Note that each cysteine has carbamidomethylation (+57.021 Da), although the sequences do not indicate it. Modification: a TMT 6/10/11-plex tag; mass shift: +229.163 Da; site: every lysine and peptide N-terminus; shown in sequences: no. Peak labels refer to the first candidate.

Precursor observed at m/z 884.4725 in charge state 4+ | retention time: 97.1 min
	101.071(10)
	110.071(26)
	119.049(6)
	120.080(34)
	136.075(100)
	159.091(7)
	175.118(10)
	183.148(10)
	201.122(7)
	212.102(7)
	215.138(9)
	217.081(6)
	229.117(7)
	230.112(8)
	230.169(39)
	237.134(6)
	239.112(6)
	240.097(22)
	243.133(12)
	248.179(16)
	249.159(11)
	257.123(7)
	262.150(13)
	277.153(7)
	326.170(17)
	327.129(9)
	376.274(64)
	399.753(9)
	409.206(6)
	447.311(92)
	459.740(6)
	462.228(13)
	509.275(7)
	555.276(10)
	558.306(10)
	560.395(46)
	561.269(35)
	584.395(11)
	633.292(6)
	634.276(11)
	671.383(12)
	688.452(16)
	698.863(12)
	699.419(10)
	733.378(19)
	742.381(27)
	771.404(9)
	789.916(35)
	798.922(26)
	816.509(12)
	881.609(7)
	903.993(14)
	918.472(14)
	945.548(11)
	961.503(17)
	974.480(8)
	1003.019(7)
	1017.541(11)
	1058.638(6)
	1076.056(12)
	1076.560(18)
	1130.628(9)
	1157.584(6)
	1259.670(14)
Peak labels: 376.274 [y1 +K], 447.311 [y2 +A], 560.395 [y3 +L], 688.452 [y4 +Q], 816.509 [y5 +Q], 945.548 [y6 +E], 1058.638 [y7 +L], 561.269 [b3 +SED], 771.404 [b5 +PL], 918.472 [b6 +F], 1017.541 [b7 +V], 1130.628 [b8 +L], 1259.670 [b9 +E], 698.863 [b10++ +H], 742.381 [b11++ +S], 798.922 [b12++ +L], 903.993 [b14++ +PI], 961.503 [b15++ +D], 1076.056 [b17++ +TQ], 1157.584 [b18++ +Y], 733.378 [b11-H2O++], 789.916 [b12-H2O++], 1003.019 [b16-H2O++], 201.122 [internal-SL], 212.102 [internal-TQ-H2O], 215.138 [internal-LE-CO], 217.081 [internal-DT], 229.117 [internal-ID], 230.112 [internal-TQ], 243.133 [internal-LE], 249.159 [internal-YL-CO], 257.123 [internal-QQ], 277.153 [internal-YL], 326.170 [internal-DPL], 555.276 [internal-PIDTQ], 101.071 [immonium Q], 110.071 [immonium H], 120.080 [immonium F], 136.075 [immonium Y], 230.169 [intact tag], 1076.560 [b17++ iso1]
Assignment: SEDPLFVLEHSLPIDTQYYLEQQLAK
Match confidence: 0.99
Formula: C157[13C]8H254N34[15N]2O49
Monoisotopic mass: 3533.8699 Da
Precursor error: -2.6 ppm
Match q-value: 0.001
Source protein: DNA polymerase delta catalytic subunit (Pold1, P52431)
Location: 937-962
Taxon: Mus musculus
Neutral mass: 3533.861 Da
Order not fixed by the main ion series: S1-D3, P4-L5, P13-I14, T16-Q17

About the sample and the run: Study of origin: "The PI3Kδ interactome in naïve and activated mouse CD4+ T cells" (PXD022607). Taxon: Mus musculus. Recorded for this sample: material: CD4+ T cell blasts; extract: streptavidin affinity purification; mixed: p110δ-AviTag vs control pull-down, unstimulated vs TCR-stimulated. Protein cleavage by trypsin. MS2 spectra: HCD, acquired on Q Exactive Plus.